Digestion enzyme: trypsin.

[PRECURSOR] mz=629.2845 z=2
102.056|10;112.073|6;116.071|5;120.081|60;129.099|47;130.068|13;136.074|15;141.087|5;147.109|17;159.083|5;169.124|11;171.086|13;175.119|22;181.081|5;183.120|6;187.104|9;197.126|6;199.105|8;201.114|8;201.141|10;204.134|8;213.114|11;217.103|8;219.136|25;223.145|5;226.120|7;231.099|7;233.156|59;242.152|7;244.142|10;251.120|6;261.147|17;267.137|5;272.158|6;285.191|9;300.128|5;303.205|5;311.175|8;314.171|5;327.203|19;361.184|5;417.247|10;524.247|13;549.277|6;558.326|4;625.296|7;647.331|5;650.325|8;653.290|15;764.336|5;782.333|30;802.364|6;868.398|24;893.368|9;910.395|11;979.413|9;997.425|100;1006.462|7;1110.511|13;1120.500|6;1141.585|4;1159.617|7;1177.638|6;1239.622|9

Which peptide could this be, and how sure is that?
FLSQEEYADR - 90%

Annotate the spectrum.
102.056 [imm(E)] | 120.081 [imm(F)] | 136.074 [imm(Y)] | 175.119 [y1] | 361.184 [y3] | 524.247 [y4] | 653.290 [y5] | 782.333 [y6] | 893.368 [y7-17] | 910.395 [y7] | 979.413 [y8-18] | 997.425 [y8] | 1110.511 [y9]

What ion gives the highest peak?
Identity of m/z 997.425: y8 - the last 8 residues (SQEEYADR), charge 1+.

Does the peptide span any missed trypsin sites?
No site was missed.

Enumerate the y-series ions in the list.
y1, y3, y4, y5, y6, y7, y8 and y9.

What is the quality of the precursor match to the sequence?
-10.2 ppm, based on a calculated m/z of 629.2909.